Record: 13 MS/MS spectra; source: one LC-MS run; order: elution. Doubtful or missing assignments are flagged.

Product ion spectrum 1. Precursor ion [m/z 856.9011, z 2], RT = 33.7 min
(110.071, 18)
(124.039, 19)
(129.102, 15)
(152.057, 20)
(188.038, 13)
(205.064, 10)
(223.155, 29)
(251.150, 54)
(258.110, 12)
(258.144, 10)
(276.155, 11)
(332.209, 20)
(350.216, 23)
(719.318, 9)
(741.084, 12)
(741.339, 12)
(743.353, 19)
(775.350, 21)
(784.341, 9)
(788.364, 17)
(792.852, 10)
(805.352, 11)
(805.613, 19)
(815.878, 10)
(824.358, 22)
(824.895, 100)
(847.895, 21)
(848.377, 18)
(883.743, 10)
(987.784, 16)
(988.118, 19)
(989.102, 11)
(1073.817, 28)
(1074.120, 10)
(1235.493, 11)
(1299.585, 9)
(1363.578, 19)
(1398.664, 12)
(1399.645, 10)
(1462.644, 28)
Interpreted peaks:
276.16 y2 +EK
1235.49 y11
1363.58 y12 +K
1462.64 y13 +V
788.36 y14++ +L
251.15 b2 +HL
350.22 b3 +V
719.32 b13++
129.10 y1-H2O
258.14 y2-H2O
1299.59 y12-CH4SO
332.21 b3-H2O
223.16 a2
824.90 precursor-CH4SO++
847.90 precursor-H2O++
848.38 precursor-NH3++
110.07 H immonium
Possible identities: {"HLVKED[Dehydrated]GSQAQM[Oxidation]DEK": "15%", "HLVKEDGSQAQM[Oxidation]D[Dehydrated]EK": "10%", "HLVKEDGS[Dehydrated]QAQM[Oxidation]DEK": "5%", "HLVKE[Dehydrated]DGSQAQM[Oxidation]DEK": "5%", "another sequence or form": "65%"}
The site of the modification is ambiguous.

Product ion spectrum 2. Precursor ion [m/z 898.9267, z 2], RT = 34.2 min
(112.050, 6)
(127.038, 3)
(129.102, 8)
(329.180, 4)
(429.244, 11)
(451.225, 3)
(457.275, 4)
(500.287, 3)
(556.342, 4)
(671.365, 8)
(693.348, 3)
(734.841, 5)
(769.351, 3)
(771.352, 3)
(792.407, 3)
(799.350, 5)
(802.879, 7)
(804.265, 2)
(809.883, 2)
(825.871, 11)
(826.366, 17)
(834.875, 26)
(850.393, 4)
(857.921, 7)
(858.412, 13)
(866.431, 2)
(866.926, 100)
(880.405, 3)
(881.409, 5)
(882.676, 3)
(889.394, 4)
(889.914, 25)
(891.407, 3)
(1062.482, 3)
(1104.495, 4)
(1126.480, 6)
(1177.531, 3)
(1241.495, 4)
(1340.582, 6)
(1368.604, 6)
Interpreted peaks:
429.24 y4
500.29 y5 +A
850.39 y9
1126.48 y11 +M[Oxidation]E
1241.50 y12 +D
1340.58 y13 +V
734.84 y14++ +K
799.35 y15++ +E
834.88 y16++ +A
329.18 b3 +KAE
457.28 b4 +K
556.34 b5 +V
671.37 b6 +D
1368.60 b13
825.87 b16++ +PAN
129.10 y1-H2O
1062.48 y11-CH4SO
802.88 y16-CH4SO++
826.37 y16-NH3++
866.93 precursor-CH4SO++
889.91 precursor-H2O++
Possible identities: {"KAEKVDM[Oxidation]EAAGEAPANK plus a sodium ion in place of a proton (+21.982 Da), site not determined": "90%"}

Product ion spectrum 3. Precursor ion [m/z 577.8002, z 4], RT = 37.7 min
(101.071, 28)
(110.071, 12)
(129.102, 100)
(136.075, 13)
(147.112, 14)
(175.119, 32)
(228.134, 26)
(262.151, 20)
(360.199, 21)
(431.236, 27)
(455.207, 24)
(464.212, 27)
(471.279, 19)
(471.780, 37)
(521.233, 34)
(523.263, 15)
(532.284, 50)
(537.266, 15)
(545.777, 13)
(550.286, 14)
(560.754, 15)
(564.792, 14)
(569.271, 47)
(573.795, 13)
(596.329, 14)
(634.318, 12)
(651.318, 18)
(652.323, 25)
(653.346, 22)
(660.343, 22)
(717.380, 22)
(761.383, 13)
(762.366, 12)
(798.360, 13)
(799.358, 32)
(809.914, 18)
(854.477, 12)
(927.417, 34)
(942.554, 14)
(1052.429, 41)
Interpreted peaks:
175.12 y1 +R
360.20 y3 +GQ
431.24 y4 +A
532.28 y5 +T
660.34 y6 +Q
761.38 y7 +T
545.78 y21++++
596.33 b12++
653.35 b13++ +N
717.38 b14++ +Q
550.29 b16+++ +NT
101.07 Q immonium
Possible identities: {"KLTAAN[Ammonia-loss]GRPIADNQNTQTAGQR": "30%", "another sequence or form": "70%"}

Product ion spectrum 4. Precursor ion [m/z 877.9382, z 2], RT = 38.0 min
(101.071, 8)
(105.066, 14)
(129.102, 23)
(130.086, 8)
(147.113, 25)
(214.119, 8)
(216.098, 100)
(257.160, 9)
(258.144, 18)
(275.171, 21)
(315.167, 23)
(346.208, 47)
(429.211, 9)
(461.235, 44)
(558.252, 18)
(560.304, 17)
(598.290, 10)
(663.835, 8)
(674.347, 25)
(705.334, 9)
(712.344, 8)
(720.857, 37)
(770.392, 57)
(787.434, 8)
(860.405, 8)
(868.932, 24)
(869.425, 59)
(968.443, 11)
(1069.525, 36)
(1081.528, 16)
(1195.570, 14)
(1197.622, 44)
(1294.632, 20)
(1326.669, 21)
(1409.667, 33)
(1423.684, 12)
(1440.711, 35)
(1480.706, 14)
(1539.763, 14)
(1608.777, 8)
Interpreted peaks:
147.11 y1 +K
275.17 y2 +Q
346.21 y3 +A
461.24 y4 +D
560.30 y5 +V
674.35 y6 +N
787.43 y7 +I
1069.53 y10 +N[Ammonia-loss]GQ
1197.62 y11 +K
1326.67 y12 +E
663.84 y12++
1440.71 y13 +N
720.86 y13++
1539.76 y14 +V
770.39 y14++
216.10 b2 +SQ
315.17 b3 +V
429.21 b4 +N
558.25 b5 +E
968.44 b9
1081.53 b10 +I
1195.57 b11 +N
598.29 b11++
1294.63 b12 +V
1409.67 b13 +D
705.33 b13++
1480.71 b14 +A
129.10 y1-H2O
130.09 y1-NH3
257.16 y2-H2O
258.14 y2-NH3
1423.68 y13-NH3
712.34 y13-NH3++
868.93 precursor-H2O++
869.43 precursor-NH3++
214.12 VN internal
101.07 Q immonium
Possible identities: {"SQVNEKN[Ammonia-loss]GQINVDAQK": "45%", "SQVNEKNGQ[Ammonia-loss]INVDAQK": "30%", "another sequence or form": "25%"}
The site of the modification is ambiguous.

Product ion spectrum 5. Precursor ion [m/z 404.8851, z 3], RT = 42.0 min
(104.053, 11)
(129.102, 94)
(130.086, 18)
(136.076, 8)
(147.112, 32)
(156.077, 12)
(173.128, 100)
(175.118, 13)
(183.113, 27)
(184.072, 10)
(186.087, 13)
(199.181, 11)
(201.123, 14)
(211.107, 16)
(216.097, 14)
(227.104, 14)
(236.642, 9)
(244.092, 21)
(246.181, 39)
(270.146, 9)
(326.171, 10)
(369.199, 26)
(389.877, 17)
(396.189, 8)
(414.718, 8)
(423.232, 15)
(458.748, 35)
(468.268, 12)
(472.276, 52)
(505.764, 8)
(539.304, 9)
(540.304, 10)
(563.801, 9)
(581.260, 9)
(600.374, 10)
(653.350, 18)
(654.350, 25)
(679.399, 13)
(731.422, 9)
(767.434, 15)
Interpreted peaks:
147.11 y1 +K
246.18 y2 +V
472.28 y4 +PE
236.64 y4++
600.37 y5 +K
423.23 y7++ +NM
458.75 y8++ +A
184.07 b2 +NS[Dehydrated]
129.10 y1-H2O
130.09 y1-NH3
414.72 y7-NH3++
156.08 a2
326.17 PEV internal
104.05 M immonium
Possible identities: {"NS[Dehydrated]LANMKPEVK": "85%", "another sequence or form": "15%"}
Error: +0.2 ppm
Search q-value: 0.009

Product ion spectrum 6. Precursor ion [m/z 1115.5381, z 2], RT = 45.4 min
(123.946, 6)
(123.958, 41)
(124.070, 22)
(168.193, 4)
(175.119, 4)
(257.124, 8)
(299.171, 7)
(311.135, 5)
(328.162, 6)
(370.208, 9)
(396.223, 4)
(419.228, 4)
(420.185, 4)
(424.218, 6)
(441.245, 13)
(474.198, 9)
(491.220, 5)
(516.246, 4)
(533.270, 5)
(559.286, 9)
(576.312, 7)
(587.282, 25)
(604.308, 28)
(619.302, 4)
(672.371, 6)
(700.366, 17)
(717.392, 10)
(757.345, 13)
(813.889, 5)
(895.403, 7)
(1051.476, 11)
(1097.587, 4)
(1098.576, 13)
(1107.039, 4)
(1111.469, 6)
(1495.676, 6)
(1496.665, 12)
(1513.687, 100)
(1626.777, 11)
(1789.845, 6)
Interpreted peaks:
619.30 y5
1513.69 y13
757.35 y13++
1626.78 y14 +I
813.89 y14++
1789.85 y15 +Y
299.17 b3 +LAN
370.21 b4 +A
441.25 b5 +A
604.31 b6 +Y
717.39 b7 +I
1495.68 y13-H2O
1496.67 y13-NH3
424.22 b5-NH3
587.28 b6-NH3
700.37 b7-NH3
576.31 a6
257.12 QQ internal
328.16 ANAA internal
419.23 AAYI internal
420.19 NAAY internal
Possible identities: {"LANAAYIPQN[Ammonia-loss]DNTNKTDQQK": "10%", "LANAAYIPQNDN[Ammonia-loss]TNKTDQQK": "10%", "LANAAYIPQNDNTN[Ammonia-loss]KTDQQK": "10%", "LANAAYIPQ[Ammonia-loss]NDNTNKTDQQK": "5%", "another sequence or form": "65%"}
The site of the modification is ambiguous.

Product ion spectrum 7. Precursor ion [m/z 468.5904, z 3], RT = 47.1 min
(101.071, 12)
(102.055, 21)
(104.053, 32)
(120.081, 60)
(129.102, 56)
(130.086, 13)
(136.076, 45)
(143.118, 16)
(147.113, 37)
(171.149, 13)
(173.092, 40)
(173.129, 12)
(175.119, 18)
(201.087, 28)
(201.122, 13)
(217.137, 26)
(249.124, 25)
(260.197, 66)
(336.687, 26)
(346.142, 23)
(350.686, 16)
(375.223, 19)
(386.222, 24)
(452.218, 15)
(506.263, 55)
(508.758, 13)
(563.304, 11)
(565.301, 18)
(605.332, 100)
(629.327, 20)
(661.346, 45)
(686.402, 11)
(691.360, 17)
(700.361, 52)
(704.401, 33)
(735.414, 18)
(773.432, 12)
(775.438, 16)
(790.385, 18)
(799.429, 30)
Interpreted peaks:
147.11 y1 +K
260.20 y2 +L
375.22 y3 +D
506.26 y4 +M
605.33 y5 +V
704.40 y6 +V
775.44 y7 +A
129.10 b2++ +KK
629.33 b6
700.36 b7 +A
350.69 b7++
799.43 b8 +V
130.09 y1-NH3
346.14 VMD internal
102.06 E immonium
104.05 M immonium
Possible identities: {"KKEN[Deamidated]GAAVVMDLK": "90%"}
Error: +0.3 ppm
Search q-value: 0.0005

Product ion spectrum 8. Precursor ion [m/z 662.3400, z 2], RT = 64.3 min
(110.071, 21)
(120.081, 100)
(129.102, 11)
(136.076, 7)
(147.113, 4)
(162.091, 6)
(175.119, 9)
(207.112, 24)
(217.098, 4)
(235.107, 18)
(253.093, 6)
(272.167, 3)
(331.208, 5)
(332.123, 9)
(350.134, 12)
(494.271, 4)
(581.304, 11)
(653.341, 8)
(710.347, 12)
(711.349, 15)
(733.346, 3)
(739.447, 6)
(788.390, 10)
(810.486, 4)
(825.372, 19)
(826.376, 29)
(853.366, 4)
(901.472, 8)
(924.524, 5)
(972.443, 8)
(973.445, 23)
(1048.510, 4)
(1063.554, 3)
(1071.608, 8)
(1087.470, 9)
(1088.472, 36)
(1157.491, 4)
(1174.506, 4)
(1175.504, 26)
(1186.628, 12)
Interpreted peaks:
175.12 y1 +R
272.17 y2 +P
739.45 y7
810.49 y8 +A
924.52 y9 +N
1071.61 y10 +F
1186.63 y11 +N[Deamidated]
253.09 b2 +HN[Deamidated]
653.34 precursor-H2O++
110.07 H immonium
120.08 F immonium
Possible identities: {"HN[Deamidated]FNAGPSILPR": "85%", "another sequence or form": "15%"}
Error: -5.8 ppm
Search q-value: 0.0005

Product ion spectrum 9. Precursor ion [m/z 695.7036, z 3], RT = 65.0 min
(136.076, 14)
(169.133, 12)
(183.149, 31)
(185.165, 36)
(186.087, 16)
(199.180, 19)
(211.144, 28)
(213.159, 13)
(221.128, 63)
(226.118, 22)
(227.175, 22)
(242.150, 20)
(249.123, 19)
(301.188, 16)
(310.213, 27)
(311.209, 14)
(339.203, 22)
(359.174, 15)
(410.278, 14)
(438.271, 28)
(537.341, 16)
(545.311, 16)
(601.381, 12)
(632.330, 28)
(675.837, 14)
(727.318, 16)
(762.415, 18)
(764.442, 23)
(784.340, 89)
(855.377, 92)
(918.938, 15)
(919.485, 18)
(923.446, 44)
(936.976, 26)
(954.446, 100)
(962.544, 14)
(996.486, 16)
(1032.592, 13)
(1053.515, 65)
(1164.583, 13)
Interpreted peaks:
601.38 y5
301.19 y5++
764.44 y6 +Y
545.31 y9++ +PDI
936.98 y16++
213.16 b2 +VI
996.49 b9
762.42 b7-H2O
185.17 a2
136.08 Y immonium
Possible identities: {"VINLDKD[Dehydrated]SEPDIYNAIKR": "15%", "VINLD[Dehydrated]KDSEPDIYNAIKR": "15%", "another sequence or form": "70%"}
The site of the modification is ambiguous.

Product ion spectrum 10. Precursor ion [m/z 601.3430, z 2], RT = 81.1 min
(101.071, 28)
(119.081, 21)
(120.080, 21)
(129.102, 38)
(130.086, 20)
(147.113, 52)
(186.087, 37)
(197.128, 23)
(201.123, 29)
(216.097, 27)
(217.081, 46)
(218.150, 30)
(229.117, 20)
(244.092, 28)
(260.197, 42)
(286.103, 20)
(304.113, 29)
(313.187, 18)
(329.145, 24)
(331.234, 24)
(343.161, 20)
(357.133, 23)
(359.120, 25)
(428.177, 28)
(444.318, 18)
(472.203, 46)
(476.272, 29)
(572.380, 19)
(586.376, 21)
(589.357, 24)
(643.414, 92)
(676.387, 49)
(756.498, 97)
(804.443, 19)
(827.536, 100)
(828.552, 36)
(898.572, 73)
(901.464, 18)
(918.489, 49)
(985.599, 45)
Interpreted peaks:
147.11 y1 +K
218.15 y2 +A
331.23 y3 +L
444.32 y4 +I
572.38 y5 +Q
643.41 y6 +A
756.50 y7 +L
827.54 y8 +A
898.57 y9 +A
985.60 y10 +S
217.08 b2 +TN[Deamidated]
304.11 b3 +S
129.10 y1-H2O
130.09 y1-NH3
201.12 y2-NH3
286.10 b3-H2O
428.18 b5-H2O
313.19 LAQ internal
101.07 Q immonium
Possible identities: {"TN[Deamidated]SAALAQILAK": "95%"}
Error: +0.0 ppm
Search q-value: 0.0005

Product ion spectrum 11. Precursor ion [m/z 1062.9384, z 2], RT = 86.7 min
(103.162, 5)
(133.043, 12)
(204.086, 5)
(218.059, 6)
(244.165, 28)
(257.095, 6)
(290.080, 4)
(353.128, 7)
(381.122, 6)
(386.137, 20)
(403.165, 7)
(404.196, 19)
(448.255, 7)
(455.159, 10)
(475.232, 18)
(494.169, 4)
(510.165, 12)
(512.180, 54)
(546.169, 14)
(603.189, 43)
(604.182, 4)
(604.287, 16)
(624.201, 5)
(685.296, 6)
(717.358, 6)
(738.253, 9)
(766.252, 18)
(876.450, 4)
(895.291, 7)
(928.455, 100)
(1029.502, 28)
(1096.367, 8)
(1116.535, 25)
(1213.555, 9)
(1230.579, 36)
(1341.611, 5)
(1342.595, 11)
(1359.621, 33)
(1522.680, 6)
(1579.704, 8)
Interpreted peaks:
244.17 y2 +PK
404.20 y3 +C[Carbamidomethyl]
475.23 y4 +A
717.36 y6 +LE
928.46 y8 +PN
1029.50 y9 +T
1116.54 y10 +S
1230.58 y11 +N
1359.62 y12 +E
1522.68 y13 +Y
1579.70 y14 +G
257.10 b2 +C[Pyro-carbamidomethyl]L
386.14 b3 +E
546.17 b4 +C[Carbamidomethyl]
603.19 b5 +G
766.25 b6 +Y
895.29 b7 +E
1096.37 b9 +NS
1213.56 y11-NH3
1341.61 y12-H2O
1342.60 y12-NH3
738.25 a6
218.06 C[Carbamidomethyl]G internal
290.08 EC[Carbamidomethyl] internal
381.12 C[Carbamidomethyl]GY internal
403.17 LEC[Carbamidomethyl] internal
510.17 EC[Carbamidomethyl]GY internal
685.30 PNLEAC[Carbamidomethyl] internal
133.04 C(cam) immonium
Possible identities: {"C[Pyro-carbamidomethyl]LEC[Carbamidomethyl]GYENSTPNLEAC[Carbamidomethyl]PK": "75%", "another sequence or form": "25%"}

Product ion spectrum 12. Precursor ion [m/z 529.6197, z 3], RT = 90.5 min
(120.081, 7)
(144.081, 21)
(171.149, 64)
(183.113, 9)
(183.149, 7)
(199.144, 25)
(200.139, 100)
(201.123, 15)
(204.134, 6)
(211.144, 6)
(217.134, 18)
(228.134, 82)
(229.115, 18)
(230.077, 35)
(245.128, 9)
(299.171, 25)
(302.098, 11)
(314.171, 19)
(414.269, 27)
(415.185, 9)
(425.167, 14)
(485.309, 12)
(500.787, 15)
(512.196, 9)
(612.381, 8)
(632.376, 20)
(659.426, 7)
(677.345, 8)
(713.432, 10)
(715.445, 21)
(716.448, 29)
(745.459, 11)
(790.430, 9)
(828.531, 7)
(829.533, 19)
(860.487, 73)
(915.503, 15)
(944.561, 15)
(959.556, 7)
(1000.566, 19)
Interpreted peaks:
677.35 y6
790.43 y7 +I
1000.57 y9 +PL
500.79 y9++
230.08 b2 +NN[Deamidated]
120.08 F immonium
Possible identities: {"NN[Deamidated]LPFPLIADTDKK": "40%", "N[Deamidated]NLPFPLIADTDKK": "20%", "another sequence or form": "40%"}
The site of the modification is ambiguous.

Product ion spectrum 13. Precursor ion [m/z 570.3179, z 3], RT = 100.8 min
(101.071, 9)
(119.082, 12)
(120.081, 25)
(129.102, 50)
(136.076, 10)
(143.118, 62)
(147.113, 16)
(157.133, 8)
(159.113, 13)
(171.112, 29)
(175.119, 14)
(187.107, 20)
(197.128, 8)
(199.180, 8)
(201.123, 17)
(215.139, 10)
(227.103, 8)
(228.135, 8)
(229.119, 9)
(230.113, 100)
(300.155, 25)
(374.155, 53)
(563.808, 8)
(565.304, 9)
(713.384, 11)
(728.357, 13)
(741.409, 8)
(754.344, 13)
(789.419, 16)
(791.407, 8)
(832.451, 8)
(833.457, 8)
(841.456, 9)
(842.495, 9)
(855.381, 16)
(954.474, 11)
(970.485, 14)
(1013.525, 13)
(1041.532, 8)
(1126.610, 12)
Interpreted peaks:
147.11 y1 +K
1013.53 y10
1126.61 y11 +L
563.81 y11++
713.38 y14++ +DAI
171.11 b2 +GI
129.10 y1-H2O
832.45 b9-H2O
143.12 a2
300.16 IDA internal
833.46 b9-H2O isotope
Possible identities: {"GIIDAILD[Dehydrated]GSIDKAPTK": "15%", "GIIDAILDGSID[Dehydrated]KAPTK": "10%", "GIIDAILDGSIDKAPT[Dehydrated]K": "5%", "GIIDAILDGS[Dehydrated]IDKAPTK": "5%", "another sequence or form": "65%"}
The site of the modification is ambiguous.

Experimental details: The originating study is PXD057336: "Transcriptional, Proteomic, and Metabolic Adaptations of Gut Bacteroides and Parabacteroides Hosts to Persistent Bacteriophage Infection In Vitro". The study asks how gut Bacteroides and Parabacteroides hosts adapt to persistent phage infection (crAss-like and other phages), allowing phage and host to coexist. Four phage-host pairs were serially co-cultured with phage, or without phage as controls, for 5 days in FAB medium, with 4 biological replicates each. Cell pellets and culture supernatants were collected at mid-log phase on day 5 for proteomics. The enzyme used for digestion was trypsin. Measured on Orbitrap Exploris 480 (HCD).